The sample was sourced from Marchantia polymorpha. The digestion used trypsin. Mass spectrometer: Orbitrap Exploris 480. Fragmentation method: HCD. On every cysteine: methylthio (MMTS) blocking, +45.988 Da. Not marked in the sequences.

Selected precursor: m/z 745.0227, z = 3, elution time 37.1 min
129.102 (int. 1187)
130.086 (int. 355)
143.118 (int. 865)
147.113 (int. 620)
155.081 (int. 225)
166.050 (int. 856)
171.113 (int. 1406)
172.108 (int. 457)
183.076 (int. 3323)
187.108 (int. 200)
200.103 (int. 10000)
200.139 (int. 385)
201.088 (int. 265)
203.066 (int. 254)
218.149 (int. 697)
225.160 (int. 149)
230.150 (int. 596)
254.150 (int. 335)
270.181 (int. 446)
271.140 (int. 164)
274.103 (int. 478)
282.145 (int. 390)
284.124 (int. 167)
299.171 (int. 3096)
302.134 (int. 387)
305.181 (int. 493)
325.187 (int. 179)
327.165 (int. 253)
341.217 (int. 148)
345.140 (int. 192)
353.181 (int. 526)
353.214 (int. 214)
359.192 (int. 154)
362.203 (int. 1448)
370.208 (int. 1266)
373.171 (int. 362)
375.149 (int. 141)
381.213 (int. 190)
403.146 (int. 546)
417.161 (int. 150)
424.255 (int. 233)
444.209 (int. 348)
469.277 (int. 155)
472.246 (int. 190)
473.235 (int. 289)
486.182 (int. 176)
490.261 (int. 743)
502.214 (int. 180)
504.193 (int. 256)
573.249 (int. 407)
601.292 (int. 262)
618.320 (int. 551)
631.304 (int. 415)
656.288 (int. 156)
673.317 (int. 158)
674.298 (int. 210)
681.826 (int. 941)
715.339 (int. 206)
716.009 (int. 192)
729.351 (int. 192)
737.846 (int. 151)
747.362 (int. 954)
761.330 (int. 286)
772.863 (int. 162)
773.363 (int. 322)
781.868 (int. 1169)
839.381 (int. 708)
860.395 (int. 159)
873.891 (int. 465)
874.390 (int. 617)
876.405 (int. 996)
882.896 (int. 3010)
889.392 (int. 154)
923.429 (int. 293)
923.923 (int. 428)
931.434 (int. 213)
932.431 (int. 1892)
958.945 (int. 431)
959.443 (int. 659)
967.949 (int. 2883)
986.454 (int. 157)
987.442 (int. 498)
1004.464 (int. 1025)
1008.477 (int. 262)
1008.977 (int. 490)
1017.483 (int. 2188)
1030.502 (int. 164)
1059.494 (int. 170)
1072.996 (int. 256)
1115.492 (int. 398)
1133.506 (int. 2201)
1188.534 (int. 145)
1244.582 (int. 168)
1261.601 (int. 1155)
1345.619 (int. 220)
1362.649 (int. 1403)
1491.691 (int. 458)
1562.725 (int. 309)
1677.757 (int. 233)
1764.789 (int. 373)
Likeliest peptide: AQVAVSDAETKEQEEQQGSAK, 99%
Modifications: none
Elemental formula: C90H149N27O39
Mass error: -1.9 ppm
Backbone bonds with an ion: 19 of 20
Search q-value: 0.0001
Labelled peaks: 129.102 is y1-H2O, 130.086 is y1-NH3, 143.118 is int. VA-CO, 147.113 is y1, 171.113 is int. VA, 172.108 is a2, 183.076 is b2-NH3, 187.108 is int. VS, 200.103 is b2, 200.139 is y2-H2O, 201.088 is int. AE, 203.066 is int. SD, 218.149 is y2, 230.150 is int. TK, 270.181 is int. VAV, 274.103 is int. SDA, 282.145 is b3-NH3, 284.124 is int. VSD-H2O, 299.171 is b3, 302.134 is int. VSD, 305.181 is y3, 353.181 is b4-NH3, 359.192 is int. ETK, 362.203 is y4, 370.208 is b4, 373.171 is int. AVSD, 403.146 is int. SDAE, 417.161 is int. DAET, 469.277 is b5, 472.246 is y5-H2O, 473.235 is y5-NH3, 490.261 is y5, 601.292 is y6-NH3, 618.320 is y6, 631.304 is y11^2+, 673.317 is y12-NH3^2+, 681.826 is y12^2+, 729.351 is y7-H2O, 747.362 is y7, 772.863 is y14-H2O^2+, 781.868 is y14^2+, 839.381 is y15^2+, 873.891 is y16-H2O^2+, 874.390 is y16-NH3^2+, 876.405 is y8, 882.896 is y16^2+, 923.429 is y17-H2O^2+, 923.923 is y17-NH3^2+, 932.431 is y17^2+, 958.945 is y18-H2O^2+, 959.443 is y18-NH3^2+, 967.949 is y18^2+, 986.454 is y9-H2O, 987.442 is y9-NH3, 1004.464 is y9, 1008.977 is y19-NH3^2+, 1017.483 is y19^2+, 1072.996 is y20-NH3^2+, 1115.492 is y10-H2O, 1133.506 is y10, 1244.582 is y11-NH3, 1261.601 is y11, 1345.619 is y12-NH3, 1362.649 is y12, 1491.691 is y13, 1562.725 is y14, 1677.757 is y15, 1764.789 is y16